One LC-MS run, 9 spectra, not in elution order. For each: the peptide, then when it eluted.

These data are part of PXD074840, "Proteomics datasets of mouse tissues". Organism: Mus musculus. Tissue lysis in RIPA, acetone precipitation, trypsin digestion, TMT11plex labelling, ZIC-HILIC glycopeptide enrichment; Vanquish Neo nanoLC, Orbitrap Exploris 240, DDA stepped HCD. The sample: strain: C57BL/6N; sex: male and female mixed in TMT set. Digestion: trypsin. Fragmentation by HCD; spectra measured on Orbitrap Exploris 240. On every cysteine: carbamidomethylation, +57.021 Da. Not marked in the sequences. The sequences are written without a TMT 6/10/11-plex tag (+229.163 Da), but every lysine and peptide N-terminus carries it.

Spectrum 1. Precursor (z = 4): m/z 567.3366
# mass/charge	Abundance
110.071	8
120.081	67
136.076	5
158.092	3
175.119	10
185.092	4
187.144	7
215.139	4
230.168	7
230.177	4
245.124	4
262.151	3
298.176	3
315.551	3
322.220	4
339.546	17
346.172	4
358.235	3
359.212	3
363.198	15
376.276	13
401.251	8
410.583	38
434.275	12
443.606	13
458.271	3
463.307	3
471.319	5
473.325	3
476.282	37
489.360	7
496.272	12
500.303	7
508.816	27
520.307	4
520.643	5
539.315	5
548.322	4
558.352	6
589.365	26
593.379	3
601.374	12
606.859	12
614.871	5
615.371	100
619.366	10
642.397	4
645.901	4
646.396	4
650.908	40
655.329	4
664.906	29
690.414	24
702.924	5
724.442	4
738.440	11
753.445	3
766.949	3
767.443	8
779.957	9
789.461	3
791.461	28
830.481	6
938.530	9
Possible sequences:
1) RKGTDVNVFTTILTSR (very strong)
Ions assigned: 120.081 = imm(F), 158.092 = y1-NH3, 175.119 = y1, 187.144 = int(TI-CO), 215.139 = int(TI), 230.168 = intact tag, 245.124 = y2-NH3, 262.151 = y2, 339.546 = b5+++, 346.172 = y3-NH3, 363.198 = y3, 410.583 = b7+++, 443.606 = b8+++, 458.271 = y4-H2O, 476.282 = y4, 500.303 = b5-NH3++, 508.816 = b5++, 558.352 = b6++, 589.365 = y5, 606.859 = b7-NH3++, 615.371 = b7++, 664.906 = b8++, 690.414 = y6, 738.440 = b9++, 779.957 = b10-H2O++, 791.461 = y7, 830.481 = b11-H2O++, 938.530 = y8
RT: 55.3 min

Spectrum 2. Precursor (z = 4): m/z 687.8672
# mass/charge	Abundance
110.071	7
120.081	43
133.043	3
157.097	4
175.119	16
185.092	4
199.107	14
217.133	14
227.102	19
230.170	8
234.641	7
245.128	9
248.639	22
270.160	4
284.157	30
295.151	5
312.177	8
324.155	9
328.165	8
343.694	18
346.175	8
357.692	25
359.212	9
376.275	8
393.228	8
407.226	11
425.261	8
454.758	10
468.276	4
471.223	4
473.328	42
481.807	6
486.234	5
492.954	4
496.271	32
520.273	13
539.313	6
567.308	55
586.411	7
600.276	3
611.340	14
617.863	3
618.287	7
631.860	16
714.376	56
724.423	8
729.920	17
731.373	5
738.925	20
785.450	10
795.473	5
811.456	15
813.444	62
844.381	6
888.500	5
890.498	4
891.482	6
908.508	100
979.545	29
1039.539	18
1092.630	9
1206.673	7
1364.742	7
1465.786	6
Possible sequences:
1) EHAFVPEPFTGTNLAPSLWLHR (very strong)
Ions assigned: 110.071 = imm(H), 120.081 = imm(F), 157.097 = int(PS-CO), 175.119 = y1, 185.092 = int(PS), 199.107 = int(PE-CO), 217.133 = int(PF-CO), 227.102 = int(PE), 230.170 = intact tag, 245.128 = int(PF), 248.639 = b2++, 284.157 = b3++, 295.151 = y2-NH3, 312.177 = y2, 324.155 = int(PEP), 328.165 = int(PFT-H2O), 346.175 = int(PFT), 357.692 = b4++, 359.212 = b1, 407.226 = b5++, 425.261 = y3, 454.758 = y7++, 468.276 = a2, 471.223 = int(PEPF), 496.271 = b2, 520.273 = b7++, 539.313 = a3, 567.308 = b3, 611.340 = y4, 618.287 = int(PFTGTN), 714.376 = b4, 724.423 = y5, 785.450 = a5, 811.456 = y6, 813.444 = b5, 890.498 = y7-H2O, 891.482 = y7-NH3, 908.508 = y7, 979.545 = y8, 1039.539 = b7, 1092.630 = y9, 1206.673 = y10, 1364.742 = y12, 1465.786 = y13
RT: 66.2 min

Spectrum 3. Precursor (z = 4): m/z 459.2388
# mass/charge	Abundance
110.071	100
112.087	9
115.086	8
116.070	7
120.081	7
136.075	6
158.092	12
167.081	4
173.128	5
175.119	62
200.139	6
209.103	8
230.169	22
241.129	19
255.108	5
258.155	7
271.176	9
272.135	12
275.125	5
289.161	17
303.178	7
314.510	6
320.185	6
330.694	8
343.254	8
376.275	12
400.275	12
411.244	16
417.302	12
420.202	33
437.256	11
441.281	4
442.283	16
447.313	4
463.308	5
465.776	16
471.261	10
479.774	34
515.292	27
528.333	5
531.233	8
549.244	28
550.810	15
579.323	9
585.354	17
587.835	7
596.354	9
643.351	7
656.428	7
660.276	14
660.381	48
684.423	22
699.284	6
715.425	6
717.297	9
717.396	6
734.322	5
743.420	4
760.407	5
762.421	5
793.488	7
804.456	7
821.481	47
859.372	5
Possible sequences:
1) LGQGVHHAAGQEMNR (very strong)
Ions assigned: 110.071 = imm(H), 112.087 = imm(R-NH3), 158.092 = y1-NH3, 175.119 = y1, 209.103 = int(HA), 230.169 = intact tag, 272.135 = y2-NH3, 275.125 = y4++, 289.161 = y2, 320.185 = b7+++, 343.254 = b1, 400.275 = b2, 411.244 = b6++, 420.202 = y3, 471.261 = b7-NH3++, 479.774 = b7++, 515.292 = b8++, 528.333 = b3, 531.233 = y4-H2O, 549.244 = y4, 550.810 = b9++, 579.323 = b10++, 585.354 = b4, 643.351 = b11++, 656.428 = a5, 660.276 = y5-NH3, 684.423 = b5, 717.297 = y6-NH3, 734.322 = y6, 793.488 = a6, 804.456 = b6-NH3, 821.481 = b6, 859.372 = y8-NH3
RT: 21.0 min

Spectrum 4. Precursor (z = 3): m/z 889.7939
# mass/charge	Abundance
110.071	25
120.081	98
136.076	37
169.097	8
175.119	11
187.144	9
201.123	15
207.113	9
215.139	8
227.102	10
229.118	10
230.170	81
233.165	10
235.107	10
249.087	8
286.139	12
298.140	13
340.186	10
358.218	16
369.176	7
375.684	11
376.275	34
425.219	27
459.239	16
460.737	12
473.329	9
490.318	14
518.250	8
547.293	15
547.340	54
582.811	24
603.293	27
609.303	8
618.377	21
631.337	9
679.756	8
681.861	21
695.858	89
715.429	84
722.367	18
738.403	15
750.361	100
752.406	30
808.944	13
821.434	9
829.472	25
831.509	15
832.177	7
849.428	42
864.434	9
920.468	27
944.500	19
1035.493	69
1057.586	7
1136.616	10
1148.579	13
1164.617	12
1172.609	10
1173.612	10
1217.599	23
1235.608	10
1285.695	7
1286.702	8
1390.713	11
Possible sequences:
1) GGDSGFVADLSFLDLDNPAGNK (very strong)
Ions assigned: 120.081 = imm(F), 169.097 = int(PA), 201.123 = int(LS), 207.113 = int(SF-CO), 229.118 = int(DL), 230.170 = intact tag, 235.107 = int(SF), 286.139 = int(VAD), 358.218 = y5++, 376.275 = y1, 459.239 = b3, 490.318 = y2, 547.340 = y3, 603.293 = b5, 618.377 = y4, 715.429 = y5, 722.367 = a6, 750.361 = b6, 821.434 = a7, 829.472 = y6, 849.428 = b7, 920.468 = b8, 944.500 = y7, 1035.493 = b9, 1057.586 = y8, 1148.579 = b10, 1172.609 = y9, 1173.612 = y9 isotope, 1217.599 = b11-H2O, 1235.608 = b11, 1285.695 = y10, 1286.702 = y10 isotope
RT: 76.7 min

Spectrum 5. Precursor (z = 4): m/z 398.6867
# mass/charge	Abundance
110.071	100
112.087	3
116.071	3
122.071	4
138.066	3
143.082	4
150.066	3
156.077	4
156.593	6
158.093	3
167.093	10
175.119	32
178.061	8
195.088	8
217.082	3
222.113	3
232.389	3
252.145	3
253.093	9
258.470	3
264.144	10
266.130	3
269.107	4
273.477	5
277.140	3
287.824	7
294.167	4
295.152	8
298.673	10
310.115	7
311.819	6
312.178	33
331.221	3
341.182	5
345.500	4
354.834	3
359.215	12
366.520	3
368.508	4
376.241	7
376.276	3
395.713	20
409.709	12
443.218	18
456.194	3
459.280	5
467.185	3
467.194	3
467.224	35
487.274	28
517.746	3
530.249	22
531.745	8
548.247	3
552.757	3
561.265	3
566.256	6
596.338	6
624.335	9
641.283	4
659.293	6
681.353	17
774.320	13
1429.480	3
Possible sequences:
1) EQHGHDESMHR (very strong)
Ions assigned: 110.071 = imm(H), 112.087 = imm(R-NH3), 156.593 = y2++, 158.093 = y1-NH3, 167.093 = int(HG-CO), 175.119 = y1, 195.088 = int(HG), 217.082 = int(ES), 222.113 = y3++, 253.093 = int(HD), 269.107 = int(MH), 273.477 = b5+++, 294.167 = y2-H2O, 295.152 = y2-NH3, 310.115 = int(GHD), 311.819 = b6+++, 312.178 = y2, 331.221 = a1, 341.182 = b4++, 354.834 = b7+++, 359.215 = b1, 409.709 = b5++, 443.218 = y3, 456.194 = y7++, 459.280 = a2, 467.224 = b6++, 487.274 = b2, 530.249 = y4, 531.745 = b7++, 566.256 = b8-H2O++, 596.338 = a3, 624.335 = b3, 641.283 = y5-H2O, 659.293 = y5, 681.353 = b4, 774.320 = y6
RT: 6.6 min

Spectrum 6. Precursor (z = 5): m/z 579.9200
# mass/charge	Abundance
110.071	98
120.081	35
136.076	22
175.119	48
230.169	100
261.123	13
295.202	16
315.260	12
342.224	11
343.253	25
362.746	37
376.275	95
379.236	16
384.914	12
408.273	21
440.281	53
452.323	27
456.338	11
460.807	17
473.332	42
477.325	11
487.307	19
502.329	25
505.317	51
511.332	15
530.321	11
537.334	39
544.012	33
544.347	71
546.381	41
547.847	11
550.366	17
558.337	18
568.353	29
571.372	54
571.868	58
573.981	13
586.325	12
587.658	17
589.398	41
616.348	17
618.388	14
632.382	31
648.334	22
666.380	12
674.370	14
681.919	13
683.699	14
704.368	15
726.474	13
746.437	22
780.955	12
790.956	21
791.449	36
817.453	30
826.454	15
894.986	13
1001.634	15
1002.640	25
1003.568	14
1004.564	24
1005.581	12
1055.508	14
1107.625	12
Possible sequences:
1) HKPVTNQVECHPYLTQEK (very strong)
Ions assigned: 110.071 = imm(H), 136.076 = imm(Y), 230.169 = intact tag, 362.746 = b2++, 376.275 = y1, 379.236 = b6+++, 460.807 = b4++, 487.307 = y2-H2O, 502.329 = b5-H2O++, 505.317 = y2, 511.332 = b5++, 568.353 = b6++, 616.348 = y3-NH3, 632.382 = b7++, 681.919 = b8++, 683.699 = b13+++, 746.437 = b9++, 817.453 = b10-H2O++, 826.454 = b10++, 894.986 = b11++, 1107.625 = y7
RT: 31.8 min

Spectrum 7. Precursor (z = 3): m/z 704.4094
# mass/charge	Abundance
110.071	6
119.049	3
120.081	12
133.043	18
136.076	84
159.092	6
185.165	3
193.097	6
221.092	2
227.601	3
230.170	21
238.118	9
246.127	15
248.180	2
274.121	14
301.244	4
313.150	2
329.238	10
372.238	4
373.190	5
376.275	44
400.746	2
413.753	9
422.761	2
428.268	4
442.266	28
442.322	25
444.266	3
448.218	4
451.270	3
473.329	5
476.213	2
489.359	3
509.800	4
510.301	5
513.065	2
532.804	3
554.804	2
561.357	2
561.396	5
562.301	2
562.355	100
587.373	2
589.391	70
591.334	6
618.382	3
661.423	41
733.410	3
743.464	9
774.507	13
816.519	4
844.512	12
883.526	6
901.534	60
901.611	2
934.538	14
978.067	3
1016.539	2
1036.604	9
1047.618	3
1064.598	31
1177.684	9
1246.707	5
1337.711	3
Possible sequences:
1) VIFPGTGYLCLVWK (very strong)
Ions assigned: 120.081 = imm(F), 133.043 = imm(C(cam)), 136.076 = imm(Y), 159.092 = imm(W), 193.097 = int(GY-CO), 221.092 = int(GY), 230.170 = intact tag, 246.127 = int(LC-CO), 274.121 = int(LC), 301.244 = a1, 313.150 = int(PGTG), 329.238 = b1, 373.190 = int(CLV), 376.275 = y1, 442.322 = b2, 476.213 = int(PGTGY), 561.396 = a3, 562.355 = y2, 589.391 = b3, 661.423 = y3, 743.464 = b5, 774.507 = y4, 816.519 = a6, 844.512 = b6, 883.526 = b7-H2O, 901.534 = b7, 934.538 = y5, 1036.604 = a8, 1047.618 = y6, 1064.598 = b8, 1177.684 = b9, 1337.711 = b10
RT: 85.1 min

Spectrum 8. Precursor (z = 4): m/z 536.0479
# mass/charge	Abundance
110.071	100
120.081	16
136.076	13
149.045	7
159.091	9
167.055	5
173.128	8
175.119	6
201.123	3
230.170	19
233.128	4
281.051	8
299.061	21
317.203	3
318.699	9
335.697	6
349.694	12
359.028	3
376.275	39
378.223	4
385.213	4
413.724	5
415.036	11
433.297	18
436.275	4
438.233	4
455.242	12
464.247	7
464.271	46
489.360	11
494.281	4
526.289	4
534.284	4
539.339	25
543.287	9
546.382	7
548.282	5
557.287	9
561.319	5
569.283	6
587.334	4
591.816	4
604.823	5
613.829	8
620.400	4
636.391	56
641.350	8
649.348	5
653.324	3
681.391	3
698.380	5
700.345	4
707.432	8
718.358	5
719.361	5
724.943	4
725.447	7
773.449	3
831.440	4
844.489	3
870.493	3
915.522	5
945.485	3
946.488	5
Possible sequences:
1) SFPHAGTWLAAHPYK (very strong)
Ions assigned: 110.071 = imm(H), 120.081 = imm(F), 136.076 = imm(Y), 159.091 = imm(W), 230.170 = intact tag, 317.203 = b1, 318.699 = y3++, 349.694 = b4++, 376.275 = y1, 385.213 = b5++, 413.724 = b6++, 436.275 = a2, 455.242 = b7-H2O++, 464.247 = b7++, 464.271 = b2, 539.339 = y2, 548.282 = b8-H2O++, 557.287 = b8++, 561.319 = b3, 604.823 = b9-H2O++, 613.829 = b9++, 636.391 = y3, 649.348 = b10++, 698.380 = b4, 773.449 = y4, 844.489 = y5, 915.522 = y6
RT: 47.5 min

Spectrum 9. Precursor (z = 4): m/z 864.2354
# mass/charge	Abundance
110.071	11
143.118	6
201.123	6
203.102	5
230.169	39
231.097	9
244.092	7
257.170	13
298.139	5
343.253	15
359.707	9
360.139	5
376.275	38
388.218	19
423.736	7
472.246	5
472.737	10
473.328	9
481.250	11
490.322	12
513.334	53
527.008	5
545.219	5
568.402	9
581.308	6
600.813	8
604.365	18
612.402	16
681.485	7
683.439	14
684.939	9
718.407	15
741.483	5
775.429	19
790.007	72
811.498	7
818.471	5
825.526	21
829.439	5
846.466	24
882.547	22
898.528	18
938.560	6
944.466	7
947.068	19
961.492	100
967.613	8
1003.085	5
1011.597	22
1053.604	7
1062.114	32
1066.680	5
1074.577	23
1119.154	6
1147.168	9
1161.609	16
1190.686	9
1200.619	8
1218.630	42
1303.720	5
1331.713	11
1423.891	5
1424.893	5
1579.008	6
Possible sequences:
1) IFNNGADLSGITEENAPLKLSQAVHK (very strong)
Ions assigned: 110.071 = imm(H), 201.123 = int(LS), 203.102 = int(TE-CO), 230.169 = intact tag, 231.097 = int(TE), 244.092 = int(EN), 257.170 = y2++, 343.253 = b1, 360.139 = int(TEE), 376.275 = y1, 490.322 = b2, 513.334 = y2, 527.008 = y10+++, 568.402 = int(PLK), 604.365 = b3, 612.402 = y3, 681.485 = int(PLKL), 683.439 = y4, 684.939 = y8++, 718.407 = b4, 741.483 = y9++, 775.429 = b5, 790.007 = y10++, 811.498 = y5, 818.471 = a6, 825.526 = y11++, 829.439 = b6-NH3, 846.466 = b6, 882.547 = y12++, 898.528 = y6, 938.560 = y13-NH3++, 944.466 = b7-NH3, 947.068 = y13++, 961.492 = b7, 1003.085 = y14-NH3++, 1053.604 = y15-NH3++, 1062.114 = y15++, 1074.577 = b8, 1147.168 = y17++, 1161.609 = b9, 1190.686 = y18++, 1200.619 = b10-H2O, 1218.630 = b10, 1303.720 = a11, 1331.713 = b11, 1579.008 = y10
RT: 62.4 min